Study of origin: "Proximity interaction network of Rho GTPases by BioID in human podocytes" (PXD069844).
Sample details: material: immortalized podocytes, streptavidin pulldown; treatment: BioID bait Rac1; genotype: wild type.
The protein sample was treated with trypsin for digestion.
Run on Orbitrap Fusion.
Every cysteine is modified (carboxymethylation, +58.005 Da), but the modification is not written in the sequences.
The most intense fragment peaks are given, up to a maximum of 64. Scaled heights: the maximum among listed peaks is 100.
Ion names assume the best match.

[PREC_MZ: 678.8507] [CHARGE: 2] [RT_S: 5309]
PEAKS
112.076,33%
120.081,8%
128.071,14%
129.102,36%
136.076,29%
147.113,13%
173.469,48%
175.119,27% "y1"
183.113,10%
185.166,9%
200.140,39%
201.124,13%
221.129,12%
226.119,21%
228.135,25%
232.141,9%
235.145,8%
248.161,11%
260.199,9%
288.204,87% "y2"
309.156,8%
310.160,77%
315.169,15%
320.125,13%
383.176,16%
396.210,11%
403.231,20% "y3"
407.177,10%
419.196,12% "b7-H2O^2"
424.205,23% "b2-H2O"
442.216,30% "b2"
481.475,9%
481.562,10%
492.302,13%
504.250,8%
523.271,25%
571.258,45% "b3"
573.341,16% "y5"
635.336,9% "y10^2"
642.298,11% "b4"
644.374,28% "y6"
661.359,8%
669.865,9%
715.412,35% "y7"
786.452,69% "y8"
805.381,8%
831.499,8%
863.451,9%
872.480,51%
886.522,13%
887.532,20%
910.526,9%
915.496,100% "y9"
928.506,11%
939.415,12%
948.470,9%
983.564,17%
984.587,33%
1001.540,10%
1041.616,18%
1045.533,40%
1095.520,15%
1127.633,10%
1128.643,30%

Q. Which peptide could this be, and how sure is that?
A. SK[Biotin]EAAAAVDIR 0.90

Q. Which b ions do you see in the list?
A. b2, b3 and b4.

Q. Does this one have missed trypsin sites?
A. No.

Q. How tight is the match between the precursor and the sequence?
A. Against the calculated m/z of 678.8506, the error is +0.1 ppm.

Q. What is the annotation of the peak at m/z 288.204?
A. Assignment for m/z 288.204: y2, i.e. the last 2 residues (IR), charge 1+.